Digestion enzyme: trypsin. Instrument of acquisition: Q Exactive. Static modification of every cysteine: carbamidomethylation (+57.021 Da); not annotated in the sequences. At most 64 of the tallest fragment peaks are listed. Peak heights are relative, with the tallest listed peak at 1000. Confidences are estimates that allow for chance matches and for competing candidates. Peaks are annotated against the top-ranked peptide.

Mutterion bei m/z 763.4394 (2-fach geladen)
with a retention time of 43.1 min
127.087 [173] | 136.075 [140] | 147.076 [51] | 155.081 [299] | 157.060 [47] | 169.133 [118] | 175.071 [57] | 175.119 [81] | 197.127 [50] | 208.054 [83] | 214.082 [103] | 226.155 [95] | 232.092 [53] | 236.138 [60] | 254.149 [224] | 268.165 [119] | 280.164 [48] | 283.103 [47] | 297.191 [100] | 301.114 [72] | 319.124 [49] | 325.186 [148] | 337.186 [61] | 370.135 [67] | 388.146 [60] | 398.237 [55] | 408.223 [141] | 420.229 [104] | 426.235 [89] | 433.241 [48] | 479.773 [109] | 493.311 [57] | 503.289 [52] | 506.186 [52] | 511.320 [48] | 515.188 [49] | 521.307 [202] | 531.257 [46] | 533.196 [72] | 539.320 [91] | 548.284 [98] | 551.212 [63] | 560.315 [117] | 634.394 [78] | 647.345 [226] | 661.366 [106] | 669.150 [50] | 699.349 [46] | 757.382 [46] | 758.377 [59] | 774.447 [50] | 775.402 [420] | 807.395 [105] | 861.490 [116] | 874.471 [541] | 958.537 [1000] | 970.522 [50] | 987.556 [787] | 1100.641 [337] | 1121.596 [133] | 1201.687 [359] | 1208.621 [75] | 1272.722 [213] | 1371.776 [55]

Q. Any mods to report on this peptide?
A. Modifications to report: none.

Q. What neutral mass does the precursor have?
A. A neutral mass of 1524.864 Da follows from (m/z − 1.00728) × 2.

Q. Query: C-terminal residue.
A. Arginine, R.

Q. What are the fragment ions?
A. 175.119 -> y1 +R; 503.289 -> y4 +TLN; 560.315 -> y5 +G; 647.345 -> y6 +S; 775.402 -> y7 +Q; 874.471 -> y8 +V; 987.556 -> y9 +L; 1100.641 -> y10 +I; 1201.687 -> y11 +T; 1272.722 -> y12 +A; 155.081 -> b2 +GP; 254.149 -> b3 +V; 325.186 -> b4 +A; 426.235 -> b5 +T; 539.320 -> b6 +I; 758.377 -> y7-NH3; 970.522 -> y9-NH3; 236.138 -> b3-H2O; 408.223 -> b5-H2O; 521.307 -> b6-H2O; 634.394 -> b7-H2O; 127.087 -> a2; 226.155 -> a3; 297.191 -> a4; 398.237 -> a5; 511.320 -> a6; 169.133 -> int. PV-CO; 197.127 -> int. PV; 268.165 -> int. PVA

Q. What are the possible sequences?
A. GPVATILVQSGTLNR
Match confidence: 0.99
Likely also present: SSGSSYPSLLQCLK [z=2] - 175.071 -> b2; 232.092 -> b3; 319.124 -> b4; 420.229 -> y3; 548.284 -> y4; 661.366 -> y5; 958.537 -> y8; 1121.596 -> y9